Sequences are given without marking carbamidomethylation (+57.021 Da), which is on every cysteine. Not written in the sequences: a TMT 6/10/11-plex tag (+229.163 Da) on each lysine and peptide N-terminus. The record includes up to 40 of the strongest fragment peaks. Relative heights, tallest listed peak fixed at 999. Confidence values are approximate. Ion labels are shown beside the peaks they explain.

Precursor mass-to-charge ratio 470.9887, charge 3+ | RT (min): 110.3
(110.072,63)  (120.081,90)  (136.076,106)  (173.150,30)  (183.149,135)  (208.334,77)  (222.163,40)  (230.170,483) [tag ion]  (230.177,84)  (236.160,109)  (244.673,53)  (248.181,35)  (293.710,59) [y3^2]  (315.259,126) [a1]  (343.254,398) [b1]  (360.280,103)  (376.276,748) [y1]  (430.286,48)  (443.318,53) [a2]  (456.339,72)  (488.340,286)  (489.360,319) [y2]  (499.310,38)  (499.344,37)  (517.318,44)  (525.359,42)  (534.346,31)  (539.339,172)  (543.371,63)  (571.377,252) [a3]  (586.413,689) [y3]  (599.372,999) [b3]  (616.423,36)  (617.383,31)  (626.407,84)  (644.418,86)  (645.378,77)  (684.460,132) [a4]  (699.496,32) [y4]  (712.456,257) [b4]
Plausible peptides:
- LQQLLPLK (98%)
Modifications: only the fixed ones
Elemental formula: C61[13C]8H121N13[15N]2O15
Monoisotopic mass: 1409.9376 Da
Explained intensity: 69%
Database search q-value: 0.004
From protein: Vitamin K-dependent gamma-carboxylase (GGCX, P38435)
Protein positions: 327-334
Species: Homo sapiens
Order not shown by the fragments: none

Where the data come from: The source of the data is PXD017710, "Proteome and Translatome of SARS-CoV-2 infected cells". The sample is from Homo sapiens. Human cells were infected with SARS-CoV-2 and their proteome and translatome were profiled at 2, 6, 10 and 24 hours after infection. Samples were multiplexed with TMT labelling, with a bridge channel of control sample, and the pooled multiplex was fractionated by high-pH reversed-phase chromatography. Recorded for this sample: run type: fraction series; material: cells; fraction: 8. Digestion: trypsin. Spectra were acquired by HCD fragmentation; the instrument was Q Exactive HF.